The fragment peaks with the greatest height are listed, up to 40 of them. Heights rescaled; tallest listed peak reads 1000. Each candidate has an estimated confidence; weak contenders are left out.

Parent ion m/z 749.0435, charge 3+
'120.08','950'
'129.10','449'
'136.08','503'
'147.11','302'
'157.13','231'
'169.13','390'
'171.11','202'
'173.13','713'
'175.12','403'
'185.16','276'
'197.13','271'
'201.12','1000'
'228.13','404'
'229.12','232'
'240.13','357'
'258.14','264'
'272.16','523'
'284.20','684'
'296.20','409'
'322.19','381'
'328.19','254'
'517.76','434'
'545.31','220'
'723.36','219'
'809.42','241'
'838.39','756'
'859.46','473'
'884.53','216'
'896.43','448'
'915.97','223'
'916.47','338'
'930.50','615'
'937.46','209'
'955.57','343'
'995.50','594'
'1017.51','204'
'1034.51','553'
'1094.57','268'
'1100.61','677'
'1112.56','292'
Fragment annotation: y(1)+ +K 147.11, y(7)+ 723.36, y(8)+ +N[Deamidated] 838.39, y(9)+ +V 937.46, y(10)+ +P 1034.51, y(10)++ 517.76, b(7)+ 809.42, y(1)-H2O+ 129.10, internal-LSG-H2O 240.13, internal-LSG 258.14, immonium F 120.08, immonium Y 136.08
Leading candidate: AKYDAIFDSLSPVN[Deamidated]GFLSGDK
Estimated confidence: probable
Runners-up: -
Chemical formula: C102H153N23O34
Precursor error: +6.1 ppm
Backbone bonds with an ion: 6 of 20
Protein: Epidermal growth factor receptor substrate 15 (EPS15, P42566)
Position in protein: 130-150
Protein's organism: Homo sapiens
Neutral mass: 2244.109 Da

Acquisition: The biological source of the sample is Homo sapiens. Enzyme used for proteolysis: trypsin. Spectra were acquired by HCD fragmentation.